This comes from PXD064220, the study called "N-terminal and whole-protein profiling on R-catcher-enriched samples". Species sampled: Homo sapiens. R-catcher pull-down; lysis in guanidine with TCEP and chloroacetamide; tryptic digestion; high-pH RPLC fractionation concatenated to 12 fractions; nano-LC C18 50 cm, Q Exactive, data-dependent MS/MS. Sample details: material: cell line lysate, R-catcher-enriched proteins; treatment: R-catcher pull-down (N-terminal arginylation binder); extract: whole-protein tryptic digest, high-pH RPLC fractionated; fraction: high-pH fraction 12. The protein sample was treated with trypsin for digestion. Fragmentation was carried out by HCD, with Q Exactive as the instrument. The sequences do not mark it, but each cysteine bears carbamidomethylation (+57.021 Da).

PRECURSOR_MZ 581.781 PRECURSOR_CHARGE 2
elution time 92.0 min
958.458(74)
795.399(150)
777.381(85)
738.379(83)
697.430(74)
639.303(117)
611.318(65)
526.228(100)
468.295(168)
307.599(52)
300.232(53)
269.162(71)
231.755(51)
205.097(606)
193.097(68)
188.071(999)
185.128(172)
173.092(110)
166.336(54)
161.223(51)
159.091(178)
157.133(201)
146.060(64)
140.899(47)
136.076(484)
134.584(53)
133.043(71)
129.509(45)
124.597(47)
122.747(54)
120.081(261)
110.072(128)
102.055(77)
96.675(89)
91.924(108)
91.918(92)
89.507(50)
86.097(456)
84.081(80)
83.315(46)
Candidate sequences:
- TAHSELVGYW [high, 99%]
PTMs: none; Chemical formula: C54H75N13O16; Calculated mass: 1161.5455 Da; Intensity explained: 42%; Backbone bonds with an ion: 5 of 9; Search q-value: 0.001; Protein match: Protein NipSnap homolog 3A (NIPSNAP3A, Q9UFN0); Residues: 64-73; Organism: Homo sapiens; Residues whose order the peaks leave open: T1-A2, H3-E5, L6-V7
Annotated peaks:
958.458(74) <b9+>
795.399(150) <b8+>
777.381(85) <unknown>
738.379(83) <b7+>
697.430(74) <unknown>
639.303(117) <unknown>
611.318(65) <unknown>
526.228(100) <b5+>
468.295(168) <unknown>
307.599(52) <unknown>
300.232(53) <unknown>
269.162(71) <unknown>
231.755(51) <unknown>
205.097(606) <y1+>
193.097(68) <unknown>
188.071(999) <unknown>
185.128(172) <unknown>
173.092(110) <b2+>
166.336(54) <unknown>
161.223(51) <unknown>
159.091(178) <imm(W)>
157.133(201) <unknown>
146.060(64) <unknown>
140.899(47) <unknown>
136.076(484) <imm(Y)>
134.584(53) <unknown>
133.043(71) <unknown>
129.509(45) <unknown>
124.597(47) <unknown>
122.747(54) <unknown>
120.081(261) <unknown>
110.072(128) <imm(H)>
102.055(77) <imm(E)>
96.675(89) <unknown>
91.924(108) <unknown>
91.918(92) <unknown>
89.507(50) <unknown>
86.097(456) <imm(L/I)>
84.081(80) <unknown>
83.315(46) <unknown>